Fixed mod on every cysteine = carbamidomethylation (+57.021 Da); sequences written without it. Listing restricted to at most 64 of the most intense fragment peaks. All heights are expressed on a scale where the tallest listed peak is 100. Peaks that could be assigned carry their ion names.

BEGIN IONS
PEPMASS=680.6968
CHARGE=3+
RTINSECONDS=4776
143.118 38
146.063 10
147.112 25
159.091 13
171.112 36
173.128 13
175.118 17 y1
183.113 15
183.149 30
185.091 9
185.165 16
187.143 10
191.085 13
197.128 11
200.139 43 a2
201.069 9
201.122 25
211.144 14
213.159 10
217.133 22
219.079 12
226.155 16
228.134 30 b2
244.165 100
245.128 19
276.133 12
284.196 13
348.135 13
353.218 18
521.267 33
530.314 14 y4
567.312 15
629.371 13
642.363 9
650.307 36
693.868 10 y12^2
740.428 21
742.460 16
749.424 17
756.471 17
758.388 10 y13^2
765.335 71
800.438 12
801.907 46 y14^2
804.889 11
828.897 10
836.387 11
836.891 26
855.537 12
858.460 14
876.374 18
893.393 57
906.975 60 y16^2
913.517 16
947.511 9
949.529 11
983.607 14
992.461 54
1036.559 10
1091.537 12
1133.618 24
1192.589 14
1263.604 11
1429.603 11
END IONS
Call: NLPLSEVSVDDILDAQRR
Certainty: high, 90%
Modifications: none
Chemical formula: C86H146N26O31
Monoisotopic mass: 2039.0647 Da
Protein: U6 snRNA-associated Sm-like protein LSm1 (100113778, A0A7M7G1I9)
Organism: Nasonia vitripennis
Precursor neutral mass: 2039.069 Da
Order not shown by the fragments: N1-L2, P3-L4, V7-D14, A15-R17

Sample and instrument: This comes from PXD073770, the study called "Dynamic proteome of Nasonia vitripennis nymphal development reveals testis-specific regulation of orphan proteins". Sample from Nasonia vitripennis. Enzyme used for proteolysis: trypsin. The instrument used was Q Exactive HF.